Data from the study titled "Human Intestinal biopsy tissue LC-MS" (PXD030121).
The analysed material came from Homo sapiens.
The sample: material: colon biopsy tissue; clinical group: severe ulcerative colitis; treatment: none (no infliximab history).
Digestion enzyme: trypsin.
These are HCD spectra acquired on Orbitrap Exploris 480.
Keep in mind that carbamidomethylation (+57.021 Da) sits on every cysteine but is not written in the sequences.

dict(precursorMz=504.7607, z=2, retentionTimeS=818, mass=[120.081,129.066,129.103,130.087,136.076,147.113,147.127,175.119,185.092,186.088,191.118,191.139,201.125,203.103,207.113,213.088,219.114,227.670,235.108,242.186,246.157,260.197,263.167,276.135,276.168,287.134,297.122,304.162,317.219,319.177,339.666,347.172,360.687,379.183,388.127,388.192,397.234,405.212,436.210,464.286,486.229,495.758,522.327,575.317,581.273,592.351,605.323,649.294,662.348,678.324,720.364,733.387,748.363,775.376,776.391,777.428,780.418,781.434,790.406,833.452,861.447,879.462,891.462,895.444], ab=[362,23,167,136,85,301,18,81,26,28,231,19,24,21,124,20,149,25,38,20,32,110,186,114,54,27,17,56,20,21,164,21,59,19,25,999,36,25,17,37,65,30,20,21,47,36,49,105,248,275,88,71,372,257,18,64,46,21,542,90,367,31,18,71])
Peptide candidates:
1. FAGAGVTTER [very high, 99%]
Modifications: none; Theoretical neutral mass: 1007.5036 Da; Explained intensity: 35%; Bonds covered: 8 of 9
Ion assignments: immonium F at 120.08; y1 at 175.12; GAG internal at 186.09; a2 at 191.12; b2 at 219.11; b3 at 276.14; y2-NH3 at 287.13; y2 at 304.16; a4 at 319.18; b4 at 347.17; y3 at 405.21; p-H2O++ at 495.76; y5 at 605.32; y6 at 662.35; y7 at 733.39; y8 at 790.41; y9 at 861.45